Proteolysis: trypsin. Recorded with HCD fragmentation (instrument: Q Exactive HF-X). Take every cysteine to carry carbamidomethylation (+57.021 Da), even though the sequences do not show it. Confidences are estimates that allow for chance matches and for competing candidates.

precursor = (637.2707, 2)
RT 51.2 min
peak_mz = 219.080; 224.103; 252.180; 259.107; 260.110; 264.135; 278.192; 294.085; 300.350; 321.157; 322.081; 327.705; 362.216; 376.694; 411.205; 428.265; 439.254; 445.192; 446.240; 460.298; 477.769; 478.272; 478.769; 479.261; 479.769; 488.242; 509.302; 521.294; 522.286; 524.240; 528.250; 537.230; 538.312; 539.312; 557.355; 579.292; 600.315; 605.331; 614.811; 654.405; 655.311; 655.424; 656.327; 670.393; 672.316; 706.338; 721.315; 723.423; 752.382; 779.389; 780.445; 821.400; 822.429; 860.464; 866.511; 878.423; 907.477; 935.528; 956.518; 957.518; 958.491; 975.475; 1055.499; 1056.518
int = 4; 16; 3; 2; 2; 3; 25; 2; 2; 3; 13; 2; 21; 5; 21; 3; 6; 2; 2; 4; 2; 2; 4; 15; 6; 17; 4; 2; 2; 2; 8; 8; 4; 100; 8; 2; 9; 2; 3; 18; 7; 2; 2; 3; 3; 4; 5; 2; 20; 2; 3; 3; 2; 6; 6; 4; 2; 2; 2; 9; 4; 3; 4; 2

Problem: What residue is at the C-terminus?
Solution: R, that is, arginine.

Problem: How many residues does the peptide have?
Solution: 11 residues long.

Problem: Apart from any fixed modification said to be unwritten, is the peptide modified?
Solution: Yes. Modification list: phosphorylation on S5, phosphorylation on S9 and a heavy SILAC label on R11.

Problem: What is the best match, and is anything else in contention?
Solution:
- EAPGS(+79.97)PPLS(+79.97)PR(+6.02) (very strong, 99%)

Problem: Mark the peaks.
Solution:
278.192	y2+
411.205	y7-H3PO4++
752.382	y6+
654.405	y6-H3PO4+
488.242	y9-H3PO4++
322.081	internal PGS(+79.97)
537.230	y9++
557.355	y5-H3PO4+
376.694	y6++
878.423	y8-H3PO4+
460.298	y4-H3PO4+
975.475	y9-H3PO4+
821.400	y7-H3PO4+
445.192	y3+
327.705	y6-H3PO4++